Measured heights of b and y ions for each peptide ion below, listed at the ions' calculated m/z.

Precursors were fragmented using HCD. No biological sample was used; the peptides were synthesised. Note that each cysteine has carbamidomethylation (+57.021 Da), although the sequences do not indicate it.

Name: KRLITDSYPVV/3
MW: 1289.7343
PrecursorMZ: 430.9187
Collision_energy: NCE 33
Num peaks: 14
118.086 999 y1
217.155 104 y2
314.207 18 y3
364.227 85 b6²⁺
407.743 276 b7²⁺
489.274 471 b8²⁺
511.371 59 b4
537.801 86 b9²⁺
581.827 23 y10²⁺
587.335 45 b10²⁺
612.419 35 b5
727.446 132 b6
814.478 204 b7
977.541 191 b8

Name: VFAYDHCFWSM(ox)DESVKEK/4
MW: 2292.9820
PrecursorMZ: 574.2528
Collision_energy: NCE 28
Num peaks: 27
147.113 143 y1
247.144 272 b2
276.155 62 y2
295.679 24 y5²⁺
318.181 27 b3
360.200 71 y6²⁺
404.250 69 y3
417.714 25 y7²⁺
491.232 69 y8²⁺
503.319 24 y4
534.747 125 y9²⁺
566.913 29 y13³⁺
590.351 153 y5
605.255 51 y14³⁺
627.787 73 y10²⁺
659.610 240 y15³⁺
683.289 999 y16³⁺
719.393 91 y6
732.312 454 y17³⁺
781.337 64 y12²⁺
834.420 222 y7
849.866 70 y13²⁺
907.380 92 y14²⁺
981.456 81 y8
988.911 69 y15²⁺
1024.430 25 y16²⁺
1068.488 121 y9

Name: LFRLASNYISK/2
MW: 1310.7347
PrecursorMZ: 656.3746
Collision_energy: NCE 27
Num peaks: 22
147.113 233 y1
234.145 999 y2
347.229 173 y3
401.732 53 b7²⁺
417.261 84 b3
483.264 246 b8²⁺
510.292 56 y4
530.345 21 b4
539.806 17 b9²⁺
583.322 140 b10²⁺
599.833 41 y10²⁺
601.382 51 b5
624.335 13 y5
688.414 25 b6
711.367 59 y6
782.404 36 y7
802.457 319 b7
895.488 73 y8
965.520 779 b8
1051.589 117 y9
1078.604 846 b9
1165.636 277 b10

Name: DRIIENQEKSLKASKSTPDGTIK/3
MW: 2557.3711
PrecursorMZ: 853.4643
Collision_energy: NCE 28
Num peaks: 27
147.113 424 y1
260.197 214 y2
361.245 105 y3
418.266 683 y4
498.303 151 b4
607.312 496 b10²⁺
616.846 306 y12²⁺
627.346 188 b5
630.346 343 y6
663.854 294 b11²⁺
716.904 202 y14²⁺
727.902 999 b12²⁺
763.420 713 b13²⁺
780.951 294 y15²⁺
806.936 421 b14²⁺
818.425 463 y8
870.984 710 b15²⁺
914.500 234 b16²⁺
946.520 256 y9
965.024 167 b17²⁺
998.490 393 b8
1033.552 495 y10
1071.063 595 b19²⁺
1099.574 145 b20²⁺
1104.589 679 y11
1150.098 201 b21²⁺
1206.640 174 b22²⁺